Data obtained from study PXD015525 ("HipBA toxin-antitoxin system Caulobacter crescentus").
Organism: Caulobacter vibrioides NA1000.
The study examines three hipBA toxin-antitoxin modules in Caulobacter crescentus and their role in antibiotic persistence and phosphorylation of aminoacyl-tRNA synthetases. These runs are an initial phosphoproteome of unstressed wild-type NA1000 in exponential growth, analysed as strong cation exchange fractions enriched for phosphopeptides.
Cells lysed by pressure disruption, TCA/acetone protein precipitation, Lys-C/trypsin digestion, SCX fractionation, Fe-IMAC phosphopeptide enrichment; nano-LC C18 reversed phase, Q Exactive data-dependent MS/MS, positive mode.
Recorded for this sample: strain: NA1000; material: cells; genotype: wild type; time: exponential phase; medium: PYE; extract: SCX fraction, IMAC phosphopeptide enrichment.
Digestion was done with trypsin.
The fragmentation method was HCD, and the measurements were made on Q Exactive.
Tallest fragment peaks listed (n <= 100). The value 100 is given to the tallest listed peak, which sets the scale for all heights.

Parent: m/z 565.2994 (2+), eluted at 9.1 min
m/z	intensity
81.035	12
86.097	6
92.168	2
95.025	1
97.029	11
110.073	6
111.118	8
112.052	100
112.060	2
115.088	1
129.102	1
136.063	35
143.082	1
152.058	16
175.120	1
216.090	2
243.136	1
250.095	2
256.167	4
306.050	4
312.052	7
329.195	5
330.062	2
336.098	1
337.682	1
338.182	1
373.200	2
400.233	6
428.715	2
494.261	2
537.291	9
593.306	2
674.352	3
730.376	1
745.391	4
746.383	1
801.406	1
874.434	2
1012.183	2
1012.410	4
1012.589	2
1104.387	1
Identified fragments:
86.097	imm. L/I
110.073	imm. H
115.088	a2
143.082	b2
175.120	y1
256.167	b3
329.195	y3
337.682	y6(2+)
373.200	y7(2+)
400.233	y4
428.715	y8-H2O(2+)
494.261	y9(2+)
537.291	y5
593.306	b6
674.352	y6
745.391	y7
801.406	b8
874.434	y8
Best match: AALEAHHAPGR
Confidence: 0.99
Formula: C48H76N18O14 | Monoisotopic mass: 1128.5788 Da | Precursor error: +4.8 ppm | Explained intensity: 21% | Organism: Caulobacter vibrioides